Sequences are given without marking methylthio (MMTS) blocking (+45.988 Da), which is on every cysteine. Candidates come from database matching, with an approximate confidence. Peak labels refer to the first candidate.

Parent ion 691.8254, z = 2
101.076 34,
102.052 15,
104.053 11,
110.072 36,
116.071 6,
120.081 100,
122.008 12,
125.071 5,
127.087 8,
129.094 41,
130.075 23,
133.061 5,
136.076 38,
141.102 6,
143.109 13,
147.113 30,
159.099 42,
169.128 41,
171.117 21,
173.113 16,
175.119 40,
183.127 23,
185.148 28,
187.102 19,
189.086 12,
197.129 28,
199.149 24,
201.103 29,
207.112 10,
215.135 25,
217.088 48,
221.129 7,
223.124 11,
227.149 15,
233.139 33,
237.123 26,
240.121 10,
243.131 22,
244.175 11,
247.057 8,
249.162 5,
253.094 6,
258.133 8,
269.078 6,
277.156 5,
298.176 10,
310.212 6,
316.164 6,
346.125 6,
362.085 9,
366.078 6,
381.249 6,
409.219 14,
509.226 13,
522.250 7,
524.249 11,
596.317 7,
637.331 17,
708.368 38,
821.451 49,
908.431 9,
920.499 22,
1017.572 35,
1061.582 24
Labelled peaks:
y1 +R: 175.119
y3 +SF: 409.219
y4 +D: 524.249
y5 +I: 637.331
y6 +A: 708.368
y7 +I: 821.451
y9 +PV: 1017.572
b3 +TDC: 366.078
a2: 189.086
int. PVI: 310.212
int. CPV: 346.125
int. DCP: 362.085
int. PVIA: 381.249
imm F: 120.081
Proposed peptides:
  TDCPVIAIDSFR (confidence 0.99)
Chemical formula: C59H95N15O19S2; Calculated monoisotopic mass: 1381.6370 Da; Precursor mass error: -0.5 ppm; From protein: Endoplasmic reticulum resident protein 44 (ERP44, A0A8V0XZJ3); Cleavage: one end was not made by the enzyme; Stretches of unproven order: T1-C3, P4-V5, S10-F11

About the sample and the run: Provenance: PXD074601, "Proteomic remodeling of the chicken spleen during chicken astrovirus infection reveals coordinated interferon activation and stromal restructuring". Sample source (organism): Gallus gallus. Experimental condition: strain: specific-pathogen-free White Leghorn; material: spleen; time: 4 days post-infection. Proteins were cut into peptides with trypsin. MS instrument: Q Exactive.